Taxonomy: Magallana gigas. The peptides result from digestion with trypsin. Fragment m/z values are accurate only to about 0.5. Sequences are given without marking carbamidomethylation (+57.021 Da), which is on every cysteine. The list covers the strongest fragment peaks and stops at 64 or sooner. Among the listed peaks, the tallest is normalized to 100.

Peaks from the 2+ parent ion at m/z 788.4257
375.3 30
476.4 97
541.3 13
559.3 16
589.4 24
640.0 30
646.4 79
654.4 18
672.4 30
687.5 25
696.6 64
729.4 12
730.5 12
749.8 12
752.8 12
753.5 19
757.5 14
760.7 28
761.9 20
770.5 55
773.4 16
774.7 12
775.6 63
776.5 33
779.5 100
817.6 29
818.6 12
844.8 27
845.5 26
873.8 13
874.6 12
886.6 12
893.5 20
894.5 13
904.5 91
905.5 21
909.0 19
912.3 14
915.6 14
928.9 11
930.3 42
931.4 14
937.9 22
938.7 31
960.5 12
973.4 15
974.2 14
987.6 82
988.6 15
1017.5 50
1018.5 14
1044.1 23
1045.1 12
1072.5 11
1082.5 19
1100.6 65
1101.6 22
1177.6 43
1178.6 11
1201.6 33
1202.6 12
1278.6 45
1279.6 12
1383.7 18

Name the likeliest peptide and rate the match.
1) ALLTCIEEGITSIR (0.99)

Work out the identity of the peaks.
375.3 y3, 476.4 y4, 541.3 b5-H2O, 559.3 b5, 589.4 y5, 640.0 y11++, 646.4 y6, 654.4 b6-H2O, 672.4 b6, 696.6 y12++, 775.6 y7, 776.5 y7 isotope, 779.5 prec-H2O++, 904.5 y8, 905.5 y8 isotope, 987.6 b9, 988.6 b9 isotope, 1017.5 y9, 1018.5 y9 isotope, 1082.5 b10-H2O, 1100.6 b10, 1101.6 b10 isotope, 1177.6 y10, 1178.6 y10 isotope, 1201.6 b11, 1202.6 b11 isotope, 1278.6 y11, 1279.6 y11 isotope, 1383.7 b13-H2O

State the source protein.
Talin-1 (A0A8W8NQ89), residues 482 to 495 (other genes whose proteins hold it: 2).

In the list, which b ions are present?
b5, b6, b9, b10 and b11.

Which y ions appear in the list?
y3, y4, y5, y6, y7, y8, y9, y10, y11 and y12.